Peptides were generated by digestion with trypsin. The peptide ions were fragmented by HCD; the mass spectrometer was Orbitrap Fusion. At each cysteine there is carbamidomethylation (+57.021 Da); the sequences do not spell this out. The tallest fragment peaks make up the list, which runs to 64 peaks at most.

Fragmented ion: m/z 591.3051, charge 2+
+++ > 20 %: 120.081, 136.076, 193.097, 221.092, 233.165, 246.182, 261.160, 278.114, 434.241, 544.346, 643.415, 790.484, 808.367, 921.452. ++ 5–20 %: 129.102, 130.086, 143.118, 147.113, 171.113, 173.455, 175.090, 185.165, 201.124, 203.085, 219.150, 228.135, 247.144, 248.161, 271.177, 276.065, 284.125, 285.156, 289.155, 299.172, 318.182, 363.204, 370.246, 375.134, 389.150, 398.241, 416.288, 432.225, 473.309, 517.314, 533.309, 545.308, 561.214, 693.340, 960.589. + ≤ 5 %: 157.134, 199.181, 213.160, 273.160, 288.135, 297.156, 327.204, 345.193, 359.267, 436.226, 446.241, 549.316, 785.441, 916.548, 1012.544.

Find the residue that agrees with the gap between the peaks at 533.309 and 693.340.
A residue mass of 160.031, that of cysteine (C) with carbamidomethylation, matches the observed gap of 160.031.

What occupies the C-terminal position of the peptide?
The residue is lysine (K).

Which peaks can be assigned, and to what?
y1 +K = 147.113, y2 +T = 248.161, y3 +W = 434.241, y4 +V = 533.309, y5 +C = 693.340, y6 +N(+0.98) = 808.367, y7 +L = 921.452, b2 +FL = 261.160, y1-H2O = 129.102, y1-NH3 = 130.086, a2 = 233.165, internal N(+0.98)CV = 375.134, internal LN(+0.98)C = 389.150, internal N(+0.98)CVW = 561.214, imm F = 120.081

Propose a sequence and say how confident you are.
FLLN(+0.98)CVWTK
Confidence: very strong, 99%

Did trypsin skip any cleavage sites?
Missed cleavages: none.

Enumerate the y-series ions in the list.
y1, y2, y3, y4, y5, y6 and y7.